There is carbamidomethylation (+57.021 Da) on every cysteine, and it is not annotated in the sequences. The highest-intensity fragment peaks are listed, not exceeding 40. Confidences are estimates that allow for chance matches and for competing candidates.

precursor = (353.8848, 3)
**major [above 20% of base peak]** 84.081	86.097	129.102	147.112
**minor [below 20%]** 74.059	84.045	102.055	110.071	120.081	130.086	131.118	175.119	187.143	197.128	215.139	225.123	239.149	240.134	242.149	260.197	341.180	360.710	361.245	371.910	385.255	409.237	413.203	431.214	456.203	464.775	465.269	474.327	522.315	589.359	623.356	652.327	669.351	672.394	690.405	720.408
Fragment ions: 147.11 -> y1; 74.06 -> y1++; 260.20 -> y2; 361.25 -> y3; 474.33 -> y4; 589.36 -> y5; 690.41 -> y6; 242.15 -> b2; 129.10 -> y1-H2O; 130.09 -> y1-NH3; 672.39 -> y6-H2O; 464.78 -> y8-H2O++; 465.27 -> y8-NH3++; 225.12 -> b2-NH3; 187.14 -> int(LT-CO); 197.13 -> int(LT-H2O); 215.14 -> int(LT); 431.21 -> int(TDLT); 84.05 -> imm(Q-NH3); 84.08 -> imm(K-NH3); 86.10 -> imm(L/I)
Peptide matches: {"LQKTDLTIK": 0.99}
Formula: C47H86N12O15; Monoisotopic mass: 1058.6336 Da; Precursor error: -0.9 ppm; Share of listed intensity explained: 80%; Cleavages seen: 7 of 8; Precursor neutral mass: 1058.633 Da

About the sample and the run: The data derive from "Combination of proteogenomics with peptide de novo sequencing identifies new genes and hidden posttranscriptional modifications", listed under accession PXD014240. organism=Sordaria macrospora. Sample conditions: strain: R19027 (wild type); genotype: wild type; genome: PRJNA391581; material: mycelium; time: 7 days; medium: BMM liquid medium; method: trypsin digestion, pH 8. Enzyme: trypsin.